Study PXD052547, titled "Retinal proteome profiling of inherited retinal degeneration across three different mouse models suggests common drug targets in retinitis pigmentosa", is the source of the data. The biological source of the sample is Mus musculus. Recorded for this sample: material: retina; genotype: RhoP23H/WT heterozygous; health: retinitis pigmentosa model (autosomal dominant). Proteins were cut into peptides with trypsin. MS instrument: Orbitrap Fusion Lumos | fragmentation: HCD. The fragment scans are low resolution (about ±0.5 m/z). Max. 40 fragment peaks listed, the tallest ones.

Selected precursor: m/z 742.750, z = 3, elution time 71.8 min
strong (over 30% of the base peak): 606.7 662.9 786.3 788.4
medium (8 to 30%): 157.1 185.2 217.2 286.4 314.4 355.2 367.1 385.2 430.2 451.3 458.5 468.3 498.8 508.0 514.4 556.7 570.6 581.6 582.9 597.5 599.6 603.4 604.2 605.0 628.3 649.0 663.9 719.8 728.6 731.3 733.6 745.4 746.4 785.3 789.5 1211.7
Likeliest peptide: ALQ(+0.98)SLAC(+57.02)GKPTQRVLTKEPK
Conf.: outside chance
Matched peaks: 157.1 is a_2, 185.2 is b_2, 314.4 is b_3, 355.2 is y_3-H2O, 514.4 is b_10++ or b_5, 649.0 is y_11++, 745.4 is b_7, 746.4 is b_7 M+1, 785.3 is b_8-NH3